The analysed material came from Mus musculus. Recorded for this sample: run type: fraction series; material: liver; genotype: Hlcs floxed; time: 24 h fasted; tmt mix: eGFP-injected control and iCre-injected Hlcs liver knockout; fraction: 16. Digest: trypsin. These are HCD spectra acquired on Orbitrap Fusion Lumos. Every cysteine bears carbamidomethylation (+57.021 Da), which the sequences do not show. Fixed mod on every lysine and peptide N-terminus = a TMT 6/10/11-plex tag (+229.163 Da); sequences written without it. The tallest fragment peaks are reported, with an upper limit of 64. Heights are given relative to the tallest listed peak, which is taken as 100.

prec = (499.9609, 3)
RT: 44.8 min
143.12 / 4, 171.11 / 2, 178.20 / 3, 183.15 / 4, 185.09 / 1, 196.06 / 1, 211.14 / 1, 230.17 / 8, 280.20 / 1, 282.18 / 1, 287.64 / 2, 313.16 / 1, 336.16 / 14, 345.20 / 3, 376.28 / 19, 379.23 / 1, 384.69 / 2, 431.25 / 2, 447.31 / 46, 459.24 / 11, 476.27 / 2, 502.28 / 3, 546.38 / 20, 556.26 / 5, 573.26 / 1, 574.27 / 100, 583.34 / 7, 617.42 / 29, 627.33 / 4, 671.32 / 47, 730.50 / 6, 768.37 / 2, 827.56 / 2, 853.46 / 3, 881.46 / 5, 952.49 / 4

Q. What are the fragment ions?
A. {"376.28": "y1 +K", "447.31": "y2 +A", "546.38": "y3 +V", "617.42": "y4 +A", "730.50": "y5 +I", "827.56": "y6 +P", "345.20": "b1 +D", "459.24": "b2 +N", "574.27": "b3 +D", "671.32": "b4 +P", "768.37": "b5 +P", "881.46": "b6 +I", "952.49": "b7 +A", "556.26": "b3-H2O", "431.25": "a2", "853.46": "a6", "143.12": "int(AV-CO)", "171.11": "int(AV)", "183.15": "int(PI-CO)", "211.14": "int(PI)", "282.18": "int(PIA)", "379.23": "int(PPIA)", "230.17": "cleaved tag"}

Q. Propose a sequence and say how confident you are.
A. DNDPPIAVAK
Confidence: secure

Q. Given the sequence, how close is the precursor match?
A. The calculated value is m/z 499.9608, and the resulting error is +0.3 ppm.

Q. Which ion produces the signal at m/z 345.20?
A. m/z 345.20 is due to b1, that is, the first residue (D), charge 1+.